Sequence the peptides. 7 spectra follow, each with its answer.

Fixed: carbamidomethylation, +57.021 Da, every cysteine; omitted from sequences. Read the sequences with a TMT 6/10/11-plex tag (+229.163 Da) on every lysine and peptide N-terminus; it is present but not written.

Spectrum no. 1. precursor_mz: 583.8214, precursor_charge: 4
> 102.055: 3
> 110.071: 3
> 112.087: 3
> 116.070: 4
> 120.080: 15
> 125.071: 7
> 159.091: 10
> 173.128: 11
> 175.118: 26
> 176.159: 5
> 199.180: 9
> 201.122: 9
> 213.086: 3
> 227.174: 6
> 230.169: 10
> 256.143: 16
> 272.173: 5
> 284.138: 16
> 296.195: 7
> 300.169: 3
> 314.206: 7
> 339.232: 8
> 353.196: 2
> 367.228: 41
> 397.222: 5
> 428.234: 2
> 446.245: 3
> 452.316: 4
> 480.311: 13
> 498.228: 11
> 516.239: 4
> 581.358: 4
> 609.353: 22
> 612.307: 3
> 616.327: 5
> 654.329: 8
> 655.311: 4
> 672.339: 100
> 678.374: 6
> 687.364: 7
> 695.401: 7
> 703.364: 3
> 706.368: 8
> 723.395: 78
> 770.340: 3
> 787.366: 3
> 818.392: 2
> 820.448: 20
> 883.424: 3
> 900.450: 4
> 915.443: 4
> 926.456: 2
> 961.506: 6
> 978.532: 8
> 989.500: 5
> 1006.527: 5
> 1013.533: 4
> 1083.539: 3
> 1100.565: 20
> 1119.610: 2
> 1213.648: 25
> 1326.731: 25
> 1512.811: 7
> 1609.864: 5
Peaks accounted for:
- 175.118: y1 +R
- 446.245: y3 +RD
- 672.339: y5 +PE
- 787.366: y6 +D
- 900.450: y7 +L
- 1013.533: y8 +I
- 1100.565: y9 +S
- 1213.648: y10 +I
- 1326.731: y11 +L
- 1512.811: y12 +W
- 1609.864: y13 +P
- 367.228: b1 +H
- 480.311: b2 +I
- 609.353: b3 +E
- 723.395: b4 +N
- 820.448: b5 +P
- 1006.527: b6 +W
- 1119.610: b7 +L
- 428.234: y3-H2O
- 654.329: y5-H2O
- 655.311: y5-NH3
- 770.340: y6-NH3
- 883.424: y7-NH3
- 1083.539: y9-NH3
- 706.368: b4-NH3
- 353.196: b4-H2O++
- 989.500: b6-NH3
- 339.232: a1
- 452.316: a2
- 581.358: a3
- 695.401: a4
- 978.532: a6
- 173.128: int IS-CO
- 199.180: int LI-CO
- 201.122: int IS
- 213.086: int DP
- 227.174: int LI
- 256.143: int PW-CO
- 272.173: int WL-CO
- 284.138: int PW
- 296.195: int LIS-H2O
- 300.169: int WL
- 314.206: int LIS
- 397.222: int PWL
- 498.228: int DPER
- 102.055: immonium E
- 110.071: immonium H
- 112.087: immonium R-NH3
- 159.091: immonium W
- 230.169: tag ion
Shortlist:
1) HIENPWLISILDPERDR (prob. 0.99)
Mods: only the fixed ones | Chemical formula: C102[13C]4H167N28[15N]O30 | Theoretical neutral mass: 2331.2538 Da | Share of listed intensity explained: 89% | From protein: Maestro heat-like repeat-containing protein family member 1 (NEMVEDRAFT_v1g89449, A7RPZ1) | Residues: 797-813 | Taxon: Nematostella vectensis | Order not fixed by the main ion series: P13-E14, R15-D16

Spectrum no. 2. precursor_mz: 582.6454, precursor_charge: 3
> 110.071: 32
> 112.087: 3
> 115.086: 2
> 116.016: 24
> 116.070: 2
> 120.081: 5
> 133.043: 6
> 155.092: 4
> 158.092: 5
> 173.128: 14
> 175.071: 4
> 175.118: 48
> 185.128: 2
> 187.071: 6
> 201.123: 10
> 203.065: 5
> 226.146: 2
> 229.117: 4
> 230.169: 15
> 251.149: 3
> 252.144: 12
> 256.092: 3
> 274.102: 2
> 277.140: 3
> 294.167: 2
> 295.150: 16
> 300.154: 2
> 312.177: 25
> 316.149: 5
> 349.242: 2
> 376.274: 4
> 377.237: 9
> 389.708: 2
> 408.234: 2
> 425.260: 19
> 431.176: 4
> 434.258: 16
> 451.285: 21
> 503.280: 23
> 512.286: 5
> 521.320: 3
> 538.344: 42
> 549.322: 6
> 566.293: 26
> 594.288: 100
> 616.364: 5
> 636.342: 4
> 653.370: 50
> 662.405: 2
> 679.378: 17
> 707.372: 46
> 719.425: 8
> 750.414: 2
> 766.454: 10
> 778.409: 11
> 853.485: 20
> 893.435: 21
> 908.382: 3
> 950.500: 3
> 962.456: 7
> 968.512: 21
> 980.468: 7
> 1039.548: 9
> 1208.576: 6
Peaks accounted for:
- 175.118: y1 +R
- 312.177: y2 +H
- 425.260: y3 +I
- 538.344: y4 +L
- 653.370: y5 +D
- 766.454: y6 +L
- 853.485: y7 +S
- 968.512: y8 +D
- 1039.548: y9 +A
- 377.237: b1 +F
- 434.258: b2 +G
- 594.288: b3 +C
- 707.372: b4 +L
- 778.409: b5 +A
- 893.435: b6 +D
- 980.468: b7 +S
- 1208.576: b9 +LD
- 158.092: y1-NH3
- 294.167: y2-H2O
- 295.150: y2-NH3
- 408.234: y3-NH3
- 521.320: y4-NH3
- 636.342: y5-NH3
- 950.500: y8-H2O
- 962.456: b7-H2O
- 349.242: a1
- 566.293: a3
- 679.378: a4
- 750.414: a5
- 173.128: int SL-CO
- 175.071: int DS-CO
- 185.128: int LA
- 187.071: int AD
- 201.123: int SL
- 203.065: int DS
- 229.117: int LD
- 251.149: int IH
- 256.092: int ADS-H2O
- 274.102: int ADS
- 300.154: int LAD
- 316.149: int DSL
- 431.176: int DSLD
- 110.071: immonium H
- 112.087: immonium R-NH3
- 120.081: immonium F
- 133.043: immonium C(cam)
- 230.169: tag ion
Shortlist:
1) FGCLADSLDLIHR (prob. 0.99)
Mods: only the fixed ones | Chemical formula: C74[13C]4H125N20[15N]O22S | Theoretical neutral mass: 1744.9133 Da | Share of listed intensity explained: 84% | From protein: Calx-beta domain-containing protein (NEMVEDRAFT_v1g107201, A7S789) | Residues: 1130-1142 | Taxon: Nematostella vectensis | Order not fixed by the main ion series: none

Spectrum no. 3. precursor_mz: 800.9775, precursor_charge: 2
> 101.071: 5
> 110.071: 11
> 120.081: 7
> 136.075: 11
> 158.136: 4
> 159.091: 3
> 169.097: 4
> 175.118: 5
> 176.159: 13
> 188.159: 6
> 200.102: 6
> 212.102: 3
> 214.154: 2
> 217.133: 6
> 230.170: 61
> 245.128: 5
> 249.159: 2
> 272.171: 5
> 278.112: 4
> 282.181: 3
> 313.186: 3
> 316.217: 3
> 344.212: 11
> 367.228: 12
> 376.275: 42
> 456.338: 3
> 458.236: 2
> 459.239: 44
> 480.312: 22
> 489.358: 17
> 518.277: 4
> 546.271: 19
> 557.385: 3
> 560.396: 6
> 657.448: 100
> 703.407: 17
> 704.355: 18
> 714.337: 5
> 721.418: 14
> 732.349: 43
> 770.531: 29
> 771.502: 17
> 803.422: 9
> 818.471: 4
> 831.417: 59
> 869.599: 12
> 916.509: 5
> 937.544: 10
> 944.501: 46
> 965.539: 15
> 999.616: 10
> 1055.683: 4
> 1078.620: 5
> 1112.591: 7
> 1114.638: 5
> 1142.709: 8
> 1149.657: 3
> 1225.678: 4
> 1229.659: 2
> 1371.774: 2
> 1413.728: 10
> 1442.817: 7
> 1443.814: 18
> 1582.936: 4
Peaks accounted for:
- 376.275: y1 +K
- 489.358: y2 +L
- 560.396: y3 +A
- 657.448: y4 +P
- 770.531: y5 +L
- 869.599: y6 +V
- 1055.683: y7 +W
- 1142.709: y8 +S
- 344.212: b1 +N
- 459.239: b2 +D
- 546.271: b3 +S
- 732.349: b4 +W
- 831.417: b5 +V
- 944.501: b6 +L
- 1112.591: b8 +PA
- 1225.678: b9 +L
- 714.337: b4-H2O
- 316.217: a1
- 518.277: a3
- 704.355: a4
- 803.422: a5
- 916.509: a6
- 169.097: int PA
- 282.181: int LPA
- 159.091: immonium W
- 230.170: tag ion
Shortlist:
1) NDSWVLPALK (prob. 0.99)
Mods: only the fixed ones | Chemical formula: C69[13C]8H123N15[15N]2O19 | Theoretical neutral mass: 1599.9390 Da | Share of listed intensity explained: 67% | From protein: ubiquitinyl hydrolase 1 (NEMVEDRAFT_v1g172156, A7SMM5) | Residues: 563-572 | Taxon: Nematostella vectensis | Order not fixed by the main ion series: none

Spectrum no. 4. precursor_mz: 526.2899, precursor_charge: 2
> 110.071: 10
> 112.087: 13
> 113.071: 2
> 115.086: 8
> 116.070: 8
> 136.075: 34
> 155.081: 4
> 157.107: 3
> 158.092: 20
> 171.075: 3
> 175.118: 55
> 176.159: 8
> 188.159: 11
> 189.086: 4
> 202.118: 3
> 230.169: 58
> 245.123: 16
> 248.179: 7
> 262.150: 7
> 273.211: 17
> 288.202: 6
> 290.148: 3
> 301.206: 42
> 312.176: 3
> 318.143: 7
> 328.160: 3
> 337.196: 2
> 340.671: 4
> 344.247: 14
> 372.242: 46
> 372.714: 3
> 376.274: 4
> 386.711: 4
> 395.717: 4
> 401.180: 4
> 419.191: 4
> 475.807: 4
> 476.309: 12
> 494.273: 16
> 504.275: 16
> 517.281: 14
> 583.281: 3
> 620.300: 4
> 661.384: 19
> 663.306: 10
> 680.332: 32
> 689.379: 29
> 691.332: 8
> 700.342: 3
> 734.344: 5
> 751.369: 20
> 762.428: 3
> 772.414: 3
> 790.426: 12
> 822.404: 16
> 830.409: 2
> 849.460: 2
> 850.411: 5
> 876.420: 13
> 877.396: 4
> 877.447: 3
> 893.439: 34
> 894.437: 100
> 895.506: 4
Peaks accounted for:
- 175.118: y1 +R
- 262.150: y2 +S
- 583.281: y5 +GYT
- 680.332: y6 +P
- 340.671: y6++
- 751.369: y7 +A
- 301.206: b1 +A
- 372.242: b2 +A
- 689.379: b5 +PGY
- 790.426: b6 +T
- 157.107: y1-H2O
- 158.092: y1-NH3
- 245.123: y2-NH3
- 663.306: y6-NH3
- 734.344: y7-NH3
- 772.414: b6-H2O
- 273.211: a1
- 344.247: a2
- 661.384: a5
- 762.428: a6
- 517.281: precursor-H2O++
- 155.081: int PG
- 171.075: int TS-H2O
- 189.086: int TS
- 318.143: int PGY
- 419.191: int PGYT
- 112.087: immonium R-NH3
- 136.075: immonium Y
- 230.169: tag ion
Shortlist:
1) AAPGYTSR (prob. 0.99)
Mods: only the fixed ones | Chemical formula: C43[13C]4H75N12[15N]O14 | Theoretical neutral mass: 1050.5661 Da | Share of listed intensity explained: 60% | From protein: Laminin subunit gamma-1 (NEMVEDRAFT_v1g119462, A7SIF3) | Residues: 490-497 | Taxon: Nematostella vectensis | Order not fixed by the main ion series: G4-Y5

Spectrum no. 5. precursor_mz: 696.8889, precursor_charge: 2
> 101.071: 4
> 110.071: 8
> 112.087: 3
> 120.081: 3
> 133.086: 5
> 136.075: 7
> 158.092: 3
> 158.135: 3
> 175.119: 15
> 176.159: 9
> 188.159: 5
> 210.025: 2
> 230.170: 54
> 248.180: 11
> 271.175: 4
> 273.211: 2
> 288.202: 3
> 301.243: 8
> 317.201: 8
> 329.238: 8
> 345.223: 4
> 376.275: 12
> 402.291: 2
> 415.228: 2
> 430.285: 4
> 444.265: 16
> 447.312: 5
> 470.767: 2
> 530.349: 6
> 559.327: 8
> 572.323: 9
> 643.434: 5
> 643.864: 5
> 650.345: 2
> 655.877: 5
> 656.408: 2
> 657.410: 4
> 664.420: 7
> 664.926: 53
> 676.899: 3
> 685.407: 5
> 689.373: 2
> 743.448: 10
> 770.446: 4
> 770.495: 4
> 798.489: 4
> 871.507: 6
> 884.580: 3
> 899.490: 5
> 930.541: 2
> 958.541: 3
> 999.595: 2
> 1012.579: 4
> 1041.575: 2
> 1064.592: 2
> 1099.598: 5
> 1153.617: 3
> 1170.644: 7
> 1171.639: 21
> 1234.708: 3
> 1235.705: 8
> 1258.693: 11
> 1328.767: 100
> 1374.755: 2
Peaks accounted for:
- 175.119: y1 +R
- 288.202: y2 +L
- 317.201: b1 +S
- 430.285: b2 +I
- 559.327: b3 +E
- 743.448: b5 +AL
- 871.507: b6 +Q
- 958.541: b7 +S
- 158.092: y1-NH3
- 271.175: y2-NH3
- 770.446: y7-CH4SO
- 899.490: y8-CH4SO
- 1012.579: y9-CH4SO
- 1041.575: b8-CH4SO
- 402.291: a2
- 930.541: a7
- 101.071: immonium Q
- 112.087: immonium R-NH3
- 230.170: tag ion
Shortlist:
1) SIEALQSM(ox)LR (prob. 0.90)
Mods: oxidation on M8 | Chemical formula: C56[13C]4H106N15[15N]O19S | Theoretical neutral mass: 1391.7645 Da | Share of listed intensity explained: 26% | From protein: Peripheral plasma membrane protein CASK (NEMVEDRAFT_v1g209174, A7SAA1) | Residues: 594-603 | Taxon: Nematostella vectensis | Order not fixed by the main ion series: A4-L5

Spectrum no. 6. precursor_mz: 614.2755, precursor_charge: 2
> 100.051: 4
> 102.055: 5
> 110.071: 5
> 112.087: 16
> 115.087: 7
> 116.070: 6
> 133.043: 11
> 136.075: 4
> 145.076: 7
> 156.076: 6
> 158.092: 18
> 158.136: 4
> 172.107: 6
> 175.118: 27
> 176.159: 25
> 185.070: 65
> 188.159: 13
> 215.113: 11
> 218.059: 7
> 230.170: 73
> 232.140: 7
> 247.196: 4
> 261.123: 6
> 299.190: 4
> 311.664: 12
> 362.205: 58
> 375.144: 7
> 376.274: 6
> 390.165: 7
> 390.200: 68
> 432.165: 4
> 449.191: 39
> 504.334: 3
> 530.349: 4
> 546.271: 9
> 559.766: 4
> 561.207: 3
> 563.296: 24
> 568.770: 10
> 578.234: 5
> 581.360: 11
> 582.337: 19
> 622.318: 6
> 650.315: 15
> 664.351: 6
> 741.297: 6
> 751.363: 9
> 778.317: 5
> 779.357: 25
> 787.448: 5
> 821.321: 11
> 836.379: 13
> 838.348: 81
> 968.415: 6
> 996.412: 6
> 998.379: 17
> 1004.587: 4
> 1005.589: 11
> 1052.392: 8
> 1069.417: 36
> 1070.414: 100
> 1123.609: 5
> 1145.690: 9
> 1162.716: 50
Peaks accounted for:
- 175.118: y1 +R
- 232.140: y2 +G
- 449.191: y4 +GC
- 578.234: y5 +E
- 741.297: y6 +Y
- 838.348: y7 +P
- 390.200: b1 +C
- 650.315: b3 +PY
- 779.357: b4 +E
- 836.379: b5 +G
- 996.412: b6 +C
- 158.092: y1-NH3
- 215.113: y2-NH3
- 375.144: y3-NH3
- 432.165: y4-NH3
- 561.207: y5-NH3
- 821.321: y7-NH3
- 362.205: a1
- 622.318: a3
- 751.363: a4
- 968.415: a6
- 390.165: int PYE
- 102.055: immonium E
- 112.087: immonium R-NH3
- 133.043: immonium C(cam)
- 136.075: immonium Y
- 230.170: tag ion
Shortlist:
1) CPYEGCGR (prob. 0.99)
Mods: only the fixed ones | Chemical formula: C47[13C]4H79N14[15N]O16S2 | Theoretical neutral mass: 1226.5375 Da | Share of listed intensity explained: 51% | From protein: C2H2-type domain-containing protein (NEMVEDRAFT_v1g123077, A7SLW8) | Residues: 152-159 | Taxon: Nematostella vectensis | Order not fixed by the main ion series: none

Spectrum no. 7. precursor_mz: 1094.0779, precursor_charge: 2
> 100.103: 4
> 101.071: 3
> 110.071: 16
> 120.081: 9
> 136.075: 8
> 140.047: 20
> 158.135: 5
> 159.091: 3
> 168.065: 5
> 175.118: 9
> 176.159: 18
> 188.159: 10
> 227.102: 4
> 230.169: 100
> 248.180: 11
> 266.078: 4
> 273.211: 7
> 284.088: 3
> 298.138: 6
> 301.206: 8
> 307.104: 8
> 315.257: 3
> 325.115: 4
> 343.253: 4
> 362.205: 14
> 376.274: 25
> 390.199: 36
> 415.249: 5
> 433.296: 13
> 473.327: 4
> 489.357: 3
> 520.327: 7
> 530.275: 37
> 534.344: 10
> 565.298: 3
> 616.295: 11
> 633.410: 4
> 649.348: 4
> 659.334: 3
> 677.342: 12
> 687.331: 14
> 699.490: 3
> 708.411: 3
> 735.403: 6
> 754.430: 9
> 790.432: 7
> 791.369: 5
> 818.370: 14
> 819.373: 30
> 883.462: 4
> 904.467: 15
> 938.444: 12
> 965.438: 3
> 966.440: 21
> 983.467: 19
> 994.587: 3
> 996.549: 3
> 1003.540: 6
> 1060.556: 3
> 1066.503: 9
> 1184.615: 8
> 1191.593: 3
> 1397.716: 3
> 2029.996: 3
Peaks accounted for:
- 376.274: y1 +K
- 433.296: y2 +G
- 534.344: y3 +T
- 754.430: y5 +GY
- 883.462: y6 +E
- 996.549: y7 +L
- 1184.615: y9 +GM
- 1397.716: y11 +NV
- 301.206: b1 +A
- 415.249: b2 +N
- 530.275: b3 +D
- 677.342: b4 +F
- 790.432: b5 +L
- 904.467: b6 +N
- 1003.540: b7 +V
- 1060.556: b8 +G
- 1191.593: b9 +M
- 659.334: b4-H2O
- 273.211: a1
- 649.348: a4
- 120.081: immonium F
- 136.075: immonium Y
- 230.169: tag ion
Shortlist:
1) ANDFLNVGMLEGYTGK (prob. 0.99)
Mods: only the fixed ones | Chemical formula: C92[13C]8H157N21[15N]2O29S | Theoretical neutral mass: 2186.1447 Da | Share of listed intensity explained: 45% | From protein: DH domain-containing protein (NEMVEDRAFT_v1g25692, A7RXD0) | Residues: 167-182 | Taxon: Nematostella vectensis | Order not fixed by the main ion series: G12-Y13

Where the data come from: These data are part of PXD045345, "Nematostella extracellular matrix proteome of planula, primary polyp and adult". Taxonomy: Nematostella vectensis. Digestion of the proteins employed trypsin. The measurements were made on Q Exactive.